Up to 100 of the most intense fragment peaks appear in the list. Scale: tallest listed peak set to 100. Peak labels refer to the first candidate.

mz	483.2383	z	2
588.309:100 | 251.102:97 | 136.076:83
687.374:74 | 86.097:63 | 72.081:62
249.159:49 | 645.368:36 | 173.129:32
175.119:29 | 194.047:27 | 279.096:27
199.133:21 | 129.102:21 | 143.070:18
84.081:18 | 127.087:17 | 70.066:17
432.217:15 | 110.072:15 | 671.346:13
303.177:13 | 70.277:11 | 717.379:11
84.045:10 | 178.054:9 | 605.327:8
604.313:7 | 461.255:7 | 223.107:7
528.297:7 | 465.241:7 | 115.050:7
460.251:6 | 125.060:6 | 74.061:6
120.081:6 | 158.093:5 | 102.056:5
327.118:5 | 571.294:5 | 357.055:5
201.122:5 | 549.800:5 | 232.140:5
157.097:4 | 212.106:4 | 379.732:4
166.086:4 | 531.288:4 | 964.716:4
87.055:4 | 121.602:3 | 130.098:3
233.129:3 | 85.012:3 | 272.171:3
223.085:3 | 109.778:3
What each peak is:
  175.119 y1+
  303.177 y2+
  432.217 y3+
  531.288 y4+
  588.309 y5+
  687.374 y6+
  279.096 b2+
  158.093 y1-NH3+
  251.102 a2+
  129.102 internal VG-CO
  157.097 internal VG
  72.081 imm. V
  84.045 imm. E-H2O
  102.056 imm. E
  136.076 imm. Y
Leading candidate: DYVGVEQR
Estimated confidence: 99%
Mass error: +0.7 ppm
Backbone bonds with an ion: 6 of 7
From protein: Pyochelin synthetase PchF (pchF, Q9HWG4)
Residues: 236-243
Precursor neutral mass: 964.462 Da

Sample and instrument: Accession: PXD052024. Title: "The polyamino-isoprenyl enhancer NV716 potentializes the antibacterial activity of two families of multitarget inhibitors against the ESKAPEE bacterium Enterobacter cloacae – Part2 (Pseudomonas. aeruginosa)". The biological material was derived from Pseudomonas aeruginosa BWHPSA046. Experimental condition: strain: PAO1; material: total cell lysate; extract: streptavidin enrichment of desthiobiotin-clicked proteins. The peptides result from digestion with trypsin. The measurements were made on Q Exactive Plus. Where isotope peaks gave a fragment's charge, it was converted to its singly charged m/z.